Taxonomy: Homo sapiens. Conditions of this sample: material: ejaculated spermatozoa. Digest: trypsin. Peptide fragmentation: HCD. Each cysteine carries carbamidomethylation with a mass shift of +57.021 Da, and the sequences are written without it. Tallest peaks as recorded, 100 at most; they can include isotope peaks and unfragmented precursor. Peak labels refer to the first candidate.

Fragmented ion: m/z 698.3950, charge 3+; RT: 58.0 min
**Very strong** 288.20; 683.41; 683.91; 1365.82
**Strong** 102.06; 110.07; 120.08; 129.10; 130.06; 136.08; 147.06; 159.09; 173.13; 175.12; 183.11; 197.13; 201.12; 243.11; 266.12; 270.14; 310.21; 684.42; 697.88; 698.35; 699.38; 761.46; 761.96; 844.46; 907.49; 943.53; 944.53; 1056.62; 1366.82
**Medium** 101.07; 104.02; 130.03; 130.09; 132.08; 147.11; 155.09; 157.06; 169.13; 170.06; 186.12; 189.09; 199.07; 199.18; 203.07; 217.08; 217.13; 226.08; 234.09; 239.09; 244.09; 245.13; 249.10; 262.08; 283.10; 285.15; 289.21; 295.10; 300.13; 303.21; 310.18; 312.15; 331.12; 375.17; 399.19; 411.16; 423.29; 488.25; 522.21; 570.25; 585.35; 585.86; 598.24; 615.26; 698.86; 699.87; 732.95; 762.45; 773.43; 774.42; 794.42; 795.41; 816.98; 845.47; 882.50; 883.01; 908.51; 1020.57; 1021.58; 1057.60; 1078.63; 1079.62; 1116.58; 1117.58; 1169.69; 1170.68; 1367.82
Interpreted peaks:
* 175.12 = y1 +R
* 288.20 = y2 +L
* 773.43 = y6
* 844.46 = y7 +A
* 943.53 = y8 +V
* 1056.62 = y9 +I
* 1169.69 = y10 +L
* 585.35 = y10^2+
* 1365.82 = y12 +PV
* 683.41 = y12^2+
* 732.95 = y13^2+ +V
* 761.46 = y14^2+ +G
* 882.50 = y16^2+ +NQ
* 201.12 = b2 +IS
* 816.98 = y15-NH3^2+
* 183.11 = b2-H2O
* 312.15 = b3-H2O
* 173.13 = a2
* 285.15 = internal QGV
* 300.13 = internal NQG
* 310.21 = internal PVL
* 331.12 = internal SEN
* 423.29 = internal PVLI
* 101.07 = Imm-Q
* 102.06 = Imm-E
* 289.21 = y2 isotope
* 585.86 = y10^2+ isotope
* 683.91 = y12^2+ isotope
* 684.42 = y12^2+ 2nd isotope
* 761.96 = y14^2+ isotope
* 762.45 = y14^2+ 2nd isotope
* 774.42 = y6 isotope
* 845.47 = y7 isotope
* 883.01 = y16^2+ isotope
* 944.53 = y8 isotope
* 1366.82 = y12 isotope
* 1367.82 = y12 2nd isotope
Proposed peptide: ISENQGVPVLIVANKQDLR
Certainty: near certain
Chemical formula: C91H157N27O29
Bonds covered: 12 of 18
From protein: ADP-ribosylation factor-like protein 4A (ARL4A, P40617)
Protein's organism: Homo sapiens
Order not fixed by the main ion series: I1-S2, N4-Q5, P8-V9, N14-D17